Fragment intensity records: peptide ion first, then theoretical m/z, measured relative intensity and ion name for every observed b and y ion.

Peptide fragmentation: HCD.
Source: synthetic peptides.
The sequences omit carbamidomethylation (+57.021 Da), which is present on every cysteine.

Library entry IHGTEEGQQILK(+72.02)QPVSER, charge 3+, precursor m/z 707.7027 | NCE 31
175.119	221	y(1)
251.150	103	b(2)
294.161	213	y(5) 2+
304.162	60	y(2)
308.172	22	b(3)
334.156	9	b(6) 2+
362.667	57	b(7) 2+
391.194	252	y(3)
426.696	164	b(8) 2+
458.248	42	y(7) 2+
490.262	86	y(4)
490.725	306	b(9) 2+
514.790	52	y(8) 2+
538.262	113	b(5)
547.267	93	b(10) 2+
587.315	999	y(5)
667.305	188	b(6)
703.867	10	b(12) 2+
715.373	531	y(6)
724.326	53	b(7)
767.897	6	b(13) 2+
792.423	5	y(13) 2+
852.385	299	b(8)
915.489	576	y(7)
973.995	3	b(17) 2+
980.443	483	b(9)
1028.573	485	y(8)
1093.527	208	b(10)
1141.658	82	y(9)
1206.611	113	b(11)
1269.716	39	y(10)
1406.727	26	b(12)
1534.786	16	b(13)

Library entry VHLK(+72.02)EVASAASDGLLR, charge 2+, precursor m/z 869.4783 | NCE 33
175.119	206	y(1)
237.135	657	b(2)
350.219	505	b(3)
458.309	312	y(4)
550.335	114	b(4)
573.336	999	y(5)
679.377	177	b(5)
731.405	273	y(7)
778.446	83	b(6)
802.442	112	y(8)
819.944	221	y(15) 2+
849.483	76	b(7)
889.474	316	y(9)
960.511	370	y(10)
1059.579	304	y(11)
1165.621	79	b(11)
1188.622	412	y(12)
1388.738	567	y(13)
1501.822	526	y(14)

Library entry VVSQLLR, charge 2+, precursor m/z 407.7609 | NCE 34
175.119	437	y(1)
199.144	87	b(2)
288.203	106	y(2)
401.287	88	y(3)
529.346	63	y(4)
616.378	999	y(5)
715.446	203	y(6)

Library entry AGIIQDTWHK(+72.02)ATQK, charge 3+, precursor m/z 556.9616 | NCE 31
129.066	241	b(2)
147.113	236	y(1)
242.150	518	b(3)
275.171	32	y(2)
355.234	36	b(4)
376.219	157	y(3)
392.719	62	y(6) 2+
447.256	110	y(4)
536.283	108	y(8) 2+
593.796	324	y(9) 2+
647.372	229	y(5)
657.826	342	y(10) 2+
697.857	8	b(12) 2+
714.367	999	y(11) 2+
784.431	234	y(6)
799.420	92	y(13) 2+
970.510	59	y(7)
1071.558	9	y(8)
1186.585	142	y(9)
1222.621	27	b(10)
1314.644	114	y(10)

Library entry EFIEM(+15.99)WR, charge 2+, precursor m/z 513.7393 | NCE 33
175.119	288	y(1)
277.118	167	b(2)
319.142	14	y(4) 2+
361.198	295	y(2)
375.684	52	y(5) 2+
390.202	6	b(3)
449.218	11	y(6) 2+
508.234	371	y(3)
637.276	999	y(4)
750.360	456	y(5)
897.429	33	y(6)

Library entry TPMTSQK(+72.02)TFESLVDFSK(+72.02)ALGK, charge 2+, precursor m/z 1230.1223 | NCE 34
147.113	657	y(1)
199.108	613	b(2)
204.134	858	y(2)
317.218	980	y(3)
330.148	859	b(3)
388.255	999	y(4)
431.196	623	b(4)
518.228	305	b(5)
588.372	658	y(5)
646.286	400	b(6)
675.404	597	y(6)
822.472	703	y(7)
846.403	328	b(7)
937.499	637	y(8)
1036.567	412	y(9)
1236.683	599	y(11)
1365.726	503	y(12)
1613.842	582	y(14)